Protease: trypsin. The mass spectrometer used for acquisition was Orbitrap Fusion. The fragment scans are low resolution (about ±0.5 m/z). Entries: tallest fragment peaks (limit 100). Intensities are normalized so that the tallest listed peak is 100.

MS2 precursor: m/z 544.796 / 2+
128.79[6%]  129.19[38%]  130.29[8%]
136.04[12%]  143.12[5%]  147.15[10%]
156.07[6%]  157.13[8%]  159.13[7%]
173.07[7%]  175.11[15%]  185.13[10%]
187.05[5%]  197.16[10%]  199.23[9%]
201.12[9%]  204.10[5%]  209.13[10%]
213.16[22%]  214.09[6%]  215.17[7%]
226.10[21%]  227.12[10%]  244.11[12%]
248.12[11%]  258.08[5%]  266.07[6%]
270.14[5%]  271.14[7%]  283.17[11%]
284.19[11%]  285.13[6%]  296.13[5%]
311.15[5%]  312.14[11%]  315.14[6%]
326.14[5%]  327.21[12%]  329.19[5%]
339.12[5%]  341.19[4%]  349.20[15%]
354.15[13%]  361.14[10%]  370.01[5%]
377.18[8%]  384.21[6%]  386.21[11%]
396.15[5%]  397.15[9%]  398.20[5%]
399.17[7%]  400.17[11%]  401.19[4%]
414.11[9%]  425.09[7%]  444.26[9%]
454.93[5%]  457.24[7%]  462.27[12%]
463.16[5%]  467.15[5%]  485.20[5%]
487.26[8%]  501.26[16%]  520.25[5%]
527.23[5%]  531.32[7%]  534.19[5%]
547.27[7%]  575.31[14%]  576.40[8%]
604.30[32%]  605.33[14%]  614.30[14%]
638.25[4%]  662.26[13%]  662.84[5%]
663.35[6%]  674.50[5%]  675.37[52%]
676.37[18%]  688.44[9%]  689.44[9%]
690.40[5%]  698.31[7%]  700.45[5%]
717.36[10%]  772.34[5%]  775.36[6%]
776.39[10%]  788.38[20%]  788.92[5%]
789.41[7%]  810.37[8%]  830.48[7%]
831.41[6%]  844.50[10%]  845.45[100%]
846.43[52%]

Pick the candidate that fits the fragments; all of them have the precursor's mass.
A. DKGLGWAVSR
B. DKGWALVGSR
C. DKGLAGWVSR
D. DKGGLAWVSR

The peptide is DKGLAGWVSR (C). Tally of matched b and y ions: 9 for A, 9 for B, 11 for C and 8 for D.

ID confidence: confident
Marked peaks:
157.13 → y1-H2O
159.13 → immonium W
175.11 → y1
226.10 → b2-H2O
244.11 → b2
283.17 → b3-H2O
361.14 → y3
386.21 → a4
396.15 → b4-H2O
397.15 → b4-NH3
485.20 → b5
487.26 → y9++
547.27 → y4
604.30 → y5
605.33 → y5 M+1
675.37 → y6
676.37 → y6 M+1
788.38 → y7
810.37 → b8-NH3
845.45 → y8
846.43 → y8 M+1